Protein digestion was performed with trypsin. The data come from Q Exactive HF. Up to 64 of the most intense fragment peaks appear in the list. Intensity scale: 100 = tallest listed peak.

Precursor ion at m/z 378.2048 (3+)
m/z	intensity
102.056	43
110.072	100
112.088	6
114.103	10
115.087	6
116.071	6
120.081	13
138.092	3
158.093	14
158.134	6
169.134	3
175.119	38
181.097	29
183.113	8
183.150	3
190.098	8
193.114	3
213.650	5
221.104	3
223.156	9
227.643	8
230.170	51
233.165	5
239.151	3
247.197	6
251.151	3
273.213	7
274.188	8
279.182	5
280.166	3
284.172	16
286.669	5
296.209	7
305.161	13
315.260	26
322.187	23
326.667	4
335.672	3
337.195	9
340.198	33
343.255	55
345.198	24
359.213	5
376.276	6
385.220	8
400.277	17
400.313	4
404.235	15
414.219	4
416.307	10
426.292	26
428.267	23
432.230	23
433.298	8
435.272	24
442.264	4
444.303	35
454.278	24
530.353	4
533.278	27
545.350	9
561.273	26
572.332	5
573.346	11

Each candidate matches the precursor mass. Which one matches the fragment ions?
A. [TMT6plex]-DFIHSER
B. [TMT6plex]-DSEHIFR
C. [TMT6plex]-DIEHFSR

B ([TMT6plex]-DSEHIFR). Matching the b and y ions to the spectrum gives 2 for A, 8 for B and 2 for C.

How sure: very high, 99%
Fragment ions:
imm(E)	102.056
imm(H)	110.072
imm(R-NH3)	112.088
imm(F)	120.081
y1-NH3	158.093
y1	175.119
whole tag	230.170
y4 2+	286.669
y2-NH3	305.161
y2	322.187
b1	345.198
a2	404.235
b2-H2O	414.219
b2	432.230
y3	435.272
a3	533.278
b3	561.273
y4	572.332